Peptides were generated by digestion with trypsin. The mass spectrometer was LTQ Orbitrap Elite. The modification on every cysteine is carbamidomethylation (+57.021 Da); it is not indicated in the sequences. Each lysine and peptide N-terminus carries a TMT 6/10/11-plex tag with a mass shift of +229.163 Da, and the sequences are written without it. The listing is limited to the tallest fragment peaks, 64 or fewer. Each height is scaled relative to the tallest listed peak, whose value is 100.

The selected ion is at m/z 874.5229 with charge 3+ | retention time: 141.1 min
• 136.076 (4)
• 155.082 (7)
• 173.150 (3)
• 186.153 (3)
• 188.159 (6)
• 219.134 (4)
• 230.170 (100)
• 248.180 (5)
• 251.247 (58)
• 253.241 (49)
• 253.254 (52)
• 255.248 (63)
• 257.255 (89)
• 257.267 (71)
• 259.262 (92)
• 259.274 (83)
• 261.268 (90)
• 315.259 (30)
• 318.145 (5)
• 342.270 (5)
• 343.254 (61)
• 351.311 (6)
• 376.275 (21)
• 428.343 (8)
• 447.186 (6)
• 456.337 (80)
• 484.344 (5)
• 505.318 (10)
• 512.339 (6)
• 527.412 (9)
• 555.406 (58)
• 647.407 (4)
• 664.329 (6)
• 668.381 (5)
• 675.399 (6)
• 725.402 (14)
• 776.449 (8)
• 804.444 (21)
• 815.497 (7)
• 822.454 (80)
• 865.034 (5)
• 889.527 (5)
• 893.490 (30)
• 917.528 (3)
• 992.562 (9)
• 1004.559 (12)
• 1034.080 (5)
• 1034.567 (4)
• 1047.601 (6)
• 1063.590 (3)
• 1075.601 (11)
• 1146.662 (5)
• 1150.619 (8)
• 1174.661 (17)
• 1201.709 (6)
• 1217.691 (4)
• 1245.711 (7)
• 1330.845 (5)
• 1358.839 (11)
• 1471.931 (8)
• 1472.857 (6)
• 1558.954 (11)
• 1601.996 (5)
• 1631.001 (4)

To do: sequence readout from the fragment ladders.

In neutral form, the 3+ precursor at m/z 874.5229 has a mass of 2620.547 Da.

In the y series, reading runs from the C-terminus and begins at water plus a proton (19.018):
y1 376.275: +357.257 = K(+229.16)
y2 505.318: +129.043 = E
y3 668.381: +163.063 = Y
y4 725.402: +57.021 = G
y5 822.454: +97.052 = P
y6 893.490: +71.036 = A
y7 992.562: +99.072 = V
y8 1063.590: +71.028 = A
y9 1150.619: +87.029 = S
From the final y ion to the whole peptide (MH+): 1470.94 = residues left unassigned

b ions: N-terminus first, starting mass one proton (1.007):
b1 343.254: +342.247 = L/I with the terminal +229.16
b2 456.337: +113.083 = L/I
b3 555.406: +99.069 = V
b 1358.839: +803.433 = residues left unassigned
b 1471.931: +113.092 = L/I
b 1558.954: +87.023 = S

Partial sequence: LLV[803.433]LSAVAPGYEK. L stands for leucine or isoleucine, which have the same mass.

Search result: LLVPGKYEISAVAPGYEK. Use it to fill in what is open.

PGK[TMT6plex]YE accounts for the 803.433 gap (calc. 803.438).
Its calculated mass is 2620.545 Da, and the precursor gives 2620.547.

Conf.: 99%
Peak identities: 376.275 is y1; 505.318 is y2; 668.381 is y3; 725.402 is y4; 822.454 is y5; 893.490 is y6; 992.562 is y7; 1063.590 is y8; 1150.619 is y9; 1034.080 is y15++; 343.254 is b1; 456.337 is b2; 555.406 is b3; 1358.839 is b8; 1471.931 is b9; 1558.954 is b10; 815.497 is b11++; 865.034 is b12++; 804.444 is y5-H2O; 1245.711 is y10-H2O; 315.259 is a1; 428.343 is a2; 527.412 is a3; 1330.845 is a8; 318.145 is int(PGY); 447.186 is int(PGYE); 512.339 is int(PGK); 675.399 is int(PGKY); 917.528 is int(PGKYEI); 136.076 is imm(Y); 230.170 is cleaved tag